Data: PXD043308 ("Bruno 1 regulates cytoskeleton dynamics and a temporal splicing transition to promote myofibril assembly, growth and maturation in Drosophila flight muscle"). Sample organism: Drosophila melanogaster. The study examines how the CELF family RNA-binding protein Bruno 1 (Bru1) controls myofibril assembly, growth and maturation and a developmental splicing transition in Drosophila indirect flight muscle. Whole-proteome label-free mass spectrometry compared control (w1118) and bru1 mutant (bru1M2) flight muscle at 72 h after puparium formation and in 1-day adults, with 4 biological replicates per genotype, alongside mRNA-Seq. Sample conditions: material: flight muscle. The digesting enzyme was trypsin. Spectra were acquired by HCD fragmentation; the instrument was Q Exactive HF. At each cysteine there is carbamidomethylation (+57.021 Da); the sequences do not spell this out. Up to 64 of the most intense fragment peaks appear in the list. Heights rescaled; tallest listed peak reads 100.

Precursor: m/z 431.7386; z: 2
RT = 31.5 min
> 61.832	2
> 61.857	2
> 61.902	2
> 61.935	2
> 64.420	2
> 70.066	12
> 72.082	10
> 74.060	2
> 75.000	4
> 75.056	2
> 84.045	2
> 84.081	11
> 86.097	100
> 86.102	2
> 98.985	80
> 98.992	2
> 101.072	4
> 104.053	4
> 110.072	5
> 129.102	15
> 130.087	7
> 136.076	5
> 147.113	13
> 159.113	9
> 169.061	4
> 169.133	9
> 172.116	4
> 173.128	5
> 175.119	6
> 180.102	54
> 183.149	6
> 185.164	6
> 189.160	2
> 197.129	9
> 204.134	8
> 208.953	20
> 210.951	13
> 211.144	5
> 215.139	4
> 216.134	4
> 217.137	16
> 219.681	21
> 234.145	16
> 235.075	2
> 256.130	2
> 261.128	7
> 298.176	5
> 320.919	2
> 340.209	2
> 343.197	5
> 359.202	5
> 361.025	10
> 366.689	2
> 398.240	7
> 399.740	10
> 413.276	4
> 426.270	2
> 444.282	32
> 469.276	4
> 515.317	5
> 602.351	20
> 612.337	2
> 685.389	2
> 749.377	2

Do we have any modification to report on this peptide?
Yes, this peptide carries oxidation on M2.

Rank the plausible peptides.
  LM[+15.9949]SAPLSK 99%

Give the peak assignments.
y1: 147.113
y2: 234.145
y4: 444.282
y5: 515.317
y6: 602.351
b2: 261.128
y1-H2O: 129.102
y1-NH3: 130.087
y2-H2O: 216.134
y4-H2O: 426.270
y7-CH4SO: 685.389
b2-CH4SO: 197.129
precursor-CH4SO++: 399.740
internal SAP: 256.130
internal PLS: 298.176
imm. P: 70.066
imm. K-NH3: 84.081
imm. L/I: 86.097
imm. M: 104.053